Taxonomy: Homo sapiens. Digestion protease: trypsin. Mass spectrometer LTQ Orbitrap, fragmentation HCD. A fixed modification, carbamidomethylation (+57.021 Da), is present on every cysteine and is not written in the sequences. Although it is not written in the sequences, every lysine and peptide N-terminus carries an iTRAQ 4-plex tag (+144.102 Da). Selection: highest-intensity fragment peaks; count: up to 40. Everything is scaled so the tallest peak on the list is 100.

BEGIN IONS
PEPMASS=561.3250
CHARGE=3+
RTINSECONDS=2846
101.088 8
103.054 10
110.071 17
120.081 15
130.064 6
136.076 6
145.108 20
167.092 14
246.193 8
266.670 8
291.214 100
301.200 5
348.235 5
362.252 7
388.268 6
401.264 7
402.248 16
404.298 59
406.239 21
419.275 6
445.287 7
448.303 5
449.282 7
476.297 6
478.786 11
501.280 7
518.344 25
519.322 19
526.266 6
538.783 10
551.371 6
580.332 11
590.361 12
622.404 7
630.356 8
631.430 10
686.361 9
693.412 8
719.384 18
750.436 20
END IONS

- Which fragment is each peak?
    291.214 y1 +K
  419.275 y2 +Q
  518.344 y3 +V
  631.430 y4 +L
  501.280 b3 +DLQ
  686.361 b5 +AN
  526.266 b8++ +VEH
  401.264 y2-H2O
  402.248 y2-NH3
  110.071 immonium H
  145.108 whole tag

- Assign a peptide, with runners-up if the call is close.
  DLQANVEHLVQK
Conf.: fairly high